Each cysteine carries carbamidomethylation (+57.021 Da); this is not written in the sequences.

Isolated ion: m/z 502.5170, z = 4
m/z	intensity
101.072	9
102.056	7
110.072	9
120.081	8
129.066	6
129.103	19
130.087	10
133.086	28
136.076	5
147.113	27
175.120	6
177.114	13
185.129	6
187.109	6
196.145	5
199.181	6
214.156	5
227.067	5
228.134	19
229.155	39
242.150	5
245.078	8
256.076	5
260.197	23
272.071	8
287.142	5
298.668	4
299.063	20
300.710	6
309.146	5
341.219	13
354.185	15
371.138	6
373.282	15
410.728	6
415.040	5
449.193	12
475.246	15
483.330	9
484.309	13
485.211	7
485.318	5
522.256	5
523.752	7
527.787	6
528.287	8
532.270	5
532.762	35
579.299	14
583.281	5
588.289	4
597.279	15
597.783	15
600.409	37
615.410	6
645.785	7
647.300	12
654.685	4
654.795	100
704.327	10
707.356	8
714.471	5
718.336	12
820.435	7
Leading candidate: VGREHQLEDEDVVQIIK, almost certain, 99%
Molecular formula: C86H143N25O30; Calculated mass: 2006.0433 Da; Bond coverage: 11 of 16; Measured neutral mass: 2006.039 Da; Order not fixed by the main ion series: V1-H5, V13-Q14
Peak identities:
| m/z | ion |
|---|---|
| 147.113 | y1 |
| 260.197 | y2 |
| 373.282 | y3 |
| 600.409 | y5 |
| 300.710 | y5^2 |
| 579.299 | b5 |
| 707.356 | b6 |
| 354.185 | b6^2 |
| 820.435 | b7 |
| 410.728 | b7^2 |
| 475.246 | b8^2 |
| 532.762 | b9^2 |
| 597.279 | b10^2 |
| 654.795 | b11^2 |
| 704.327 | b12^2 |
| 583.281 | b15^3 |
| 130.087 | y1-NH3 |
| 483.330 | y4-H2O |
| 484.309 | y4-NH3 |
| 523.752 | b9-H2O^2 |
| 645.785 | b11-H2O^2 |
| 129.103 | a2 |
| 214.156 | int. QL-CO |
| 227.067 | int. ED-H2O |
| 228.134 | int. VQ |
| 242.150 | int. QL |
| 245.078 | int. ED |
| 341.219 | int. VQI |
| 101.072 | Imm-Q |
| 102.056 | Imm-E |
| 110.072 | Imm-H |
| 597.783 | b10^2 13C |

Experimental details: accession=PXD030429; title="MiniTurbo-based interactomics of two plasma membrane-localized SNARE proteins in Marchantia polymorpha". In terms of species, the sample is from Marchantia polymorpha. The study sets up miniTurbo-based proximity biotin labelling in the liverwort Marchantia polymorpha, using the plasma membrane SNARE proteins MpSYP12A and MpSYP13B as baits. Streptavidin pulldowns are compared with a Myc co-immunoprecipitation approach to identify candidate interactors of each SNARE. Proteins were digested with trypsin. Instrument: Q Exactive (fragmentation by HCD).